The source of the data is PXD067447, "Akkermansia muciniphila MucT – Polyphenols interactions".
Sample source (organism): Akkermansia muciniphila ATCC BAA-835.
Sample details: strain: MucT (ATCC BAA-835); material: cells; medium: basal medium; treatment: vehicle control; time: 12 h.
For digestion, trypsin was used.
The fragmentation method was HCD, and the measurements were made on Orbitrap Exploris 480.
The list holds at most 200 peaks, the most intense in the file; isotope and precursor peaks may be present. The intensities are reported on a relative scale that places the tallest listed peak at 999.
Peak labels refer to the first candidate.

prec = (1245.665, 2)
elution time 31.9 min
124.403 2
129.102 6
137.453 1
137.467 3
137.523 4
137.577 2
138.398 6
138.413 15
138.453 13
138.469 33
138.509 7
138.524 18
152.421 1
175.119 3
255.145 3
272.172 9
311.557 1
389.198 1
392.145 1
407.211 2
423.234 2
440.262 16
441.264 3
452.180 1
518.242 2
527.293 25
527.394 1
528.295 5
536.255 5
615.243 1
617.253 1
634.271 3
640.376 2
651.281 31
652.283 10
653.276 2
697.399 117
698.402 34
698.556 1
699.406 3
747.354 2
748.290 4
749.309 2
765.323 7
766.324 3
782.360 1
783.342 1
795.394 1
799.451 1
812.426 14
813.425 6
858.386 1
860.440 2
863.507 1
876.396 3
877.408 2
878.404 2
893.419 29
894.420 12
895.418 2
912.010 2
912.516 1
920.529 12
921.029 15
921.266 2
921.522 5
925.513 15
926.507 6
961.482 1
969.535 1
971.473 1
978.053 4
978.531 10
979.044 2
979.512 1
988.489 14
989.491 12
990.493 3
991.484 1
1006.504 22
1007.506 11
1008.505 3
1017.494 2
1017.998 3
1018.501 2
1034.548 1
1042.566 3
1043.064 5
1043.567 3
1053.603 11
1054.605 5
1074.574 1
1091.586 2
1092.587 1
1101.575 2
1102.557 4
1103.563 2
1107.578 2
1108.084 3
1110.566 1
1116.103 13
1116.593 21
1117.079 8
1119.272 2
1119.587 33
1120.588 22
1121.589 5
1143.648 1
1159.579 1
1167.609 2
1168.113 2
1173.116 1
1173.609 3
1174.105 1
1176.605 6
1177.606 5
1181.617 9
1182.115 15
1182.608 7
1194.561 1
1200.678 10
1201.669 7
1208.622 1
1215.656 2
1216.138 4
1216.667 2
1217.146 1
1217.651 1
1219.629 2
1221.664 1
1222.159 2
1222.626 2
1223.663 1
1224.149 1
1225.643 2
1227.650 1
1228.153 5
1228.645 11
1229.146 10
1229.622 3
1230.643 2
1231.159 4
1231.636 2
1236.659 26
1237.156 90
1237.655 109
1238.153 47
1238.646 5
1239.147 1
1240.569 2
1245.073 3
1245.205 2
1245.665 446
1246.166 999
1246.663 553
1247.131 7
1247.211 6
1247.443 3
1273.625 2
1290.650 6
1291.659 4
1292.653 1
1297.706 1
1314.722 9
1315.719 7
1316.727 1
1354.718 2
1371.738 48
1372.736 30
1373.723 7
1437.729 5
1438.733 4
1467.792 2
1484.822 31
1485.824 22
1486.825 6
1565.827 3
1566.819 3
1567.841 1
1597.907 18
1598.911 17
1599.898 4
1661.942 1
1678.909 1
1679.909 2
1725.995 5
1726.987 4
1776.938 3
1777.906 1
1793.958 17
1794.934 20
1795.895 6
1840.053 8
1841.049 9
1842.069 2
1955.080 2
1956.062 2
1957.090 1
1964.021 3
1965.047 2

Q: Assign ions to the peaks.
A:
* 175.119 = y1
* 272.172 = y2
* 440.262 = y4
* 527.293 = y5
* 640.376 = y6
* 697.399 = y7
* 812.426 = y8
* 925.513 = y9
* 1053.603 = y10
* 1200.678 = y11
* 1314.722 = y12
* 1371.738 = y13
* 1484.822 = y14
* 1597.907 = y15
* 799.451 = y15++
* 1725.995 = y16
* 863.507 = y16++
* 1840.053 = y17
* 920.529 = y17++
* 1955.080 = y18
* 1042.566 = y19++
* 1116.103 = y20++
* 1181.617 = y21++
* 407.211 = b3
* 536.255 = b4
* 651.281 = b5
* 765.323 = b6
* 893.419 = b7
* 1006.504 = b8
* 1119.587 = b9
* 1176.605 = b10
* 1290.650 = b11
* 1437.729 = b12
* 1565.827 = b13
* 1678.909 = b14
* 1964.021 = b17
* 1074.574 = b19++
* 255.145 = y2-NH3
* 423.234 = y4-NH3
* 795.394 = y8-NH3
* 1354.718 = y13-NH3
* 1467.792 = y14-NH3
* 912.010 = y17-NH3++
* 969.535 = y18-NH3++
* 1107.578 = y20-NH3++
* 389.198 = b3-H2O
* 518.242 = b4-H2O
* 748.290 = b6-NH3
* 876.396 = b7-NH3
* 988.489 = b8-H2O
* 1101.575 = b9-H2O
* 1102.557 = b9-NH3
* 1159.579 = b10-NH3
* 1273.625 = b11-NH3
* 1091.586 = a9
* 1236.659 = p-H2O++
* 1237.156 = p-NH3++
* 1245.665 = p++
* 392.145 = FED internal
* 441.264 = y4 isotope
* 528.295 = y5 isotope
* 652.283 = b5 isotope
* 698.402 = y7 isotope
* 699.406 = y7 2nd isotope
* 766.324 = b6 isotope
* 813.425 = y8 isotope
* 894.420 = b7 isotope
* 895.418 = b7 2nd isotope
* 912.516 = y17-NH3++ isotope
* 921.029 = y17++ isotope
* 921.522 = y17++ 2nd isotope
* 989.491 = b8-H2O isotope
* 990.493 = b8-H2O 2nd isotope
* 1007.506 = b8 isotope
* 1008.505 = b8 2nd isotope
* 1043.064 = y19++ isotope
* 1043.567 = y19++ 2nd isotope
* 1054.605 = y10 isotope
* 1092.587 = a9 isotope
* 1103.563 = b9-NH3 isotope
* 1108.084 = y20-NH3++ isotope
* 1120.588 = b9 isotope
* 1121.589 = b9 2nd isotope
* 1177.606 = b10 isotope
* 1182.115 = y21++ isotope
* 1182.608 = y21++ 2nd isotope
* 1237.655 = p-NH3++ isotope
* 1238.153 = p-NH3++ 2nd isotope
* 1238.646 = p-NH3++ 3rd isotope
* 1246.166 = p++ isotope
* 1246.663 = p++ 2nd isotope
* 1291.659 = b11 isotope
* 1292.653 = b11 2nd isotope
* 1315.719 = y12 isotope
* 1316.727 = y12 2nd isotope
* 1372.736 = y13 isotope
* 1438.733 = b12 isotope
* 1485.824 = y14 isotope
* 1486.825 = y14 2nd isotope
* 1566.819 = b13 isotope
* 1598.911 = y15 isotope
* 1679.909 = b14 isotope
* 1726.987 = y16 isotope
* 1841.049 = y17 isotope

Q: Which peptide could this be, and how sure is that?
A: KMFEDNKLLGNFKLDGISPAPR - 0.99